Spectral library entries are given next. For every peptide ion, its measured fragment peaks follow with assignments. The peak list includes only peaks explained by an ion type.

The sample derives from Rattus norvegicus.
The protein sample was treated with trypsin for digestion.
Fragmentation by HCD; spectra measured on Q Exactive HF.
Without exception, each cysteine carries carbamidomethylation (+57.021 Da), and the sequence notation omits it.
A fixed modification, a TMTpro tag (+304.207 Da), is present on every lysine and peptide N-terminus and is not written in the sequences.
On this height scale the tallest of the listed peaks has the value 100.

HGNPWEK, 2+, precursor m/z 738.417
159.092 7 immonium W
284.139 9 int(PW)
305.214 51 tag ion
414.278 50 a1+
442.273 61 b1+
451.320 61 y1+
499.294 32 b2+
562.352 8 y2-H2O+
580.363 33 y2+
585.343 28 a3+
613.338 100 b3+
710.391 8 b4+
766.442 10 y3+
863.494 74 y4+
868.474 10 a5+
896.468 8 b5+
977.537 8 y5+
1025.513 14 b6+
1034.559 16 y6+
Reliability: 99%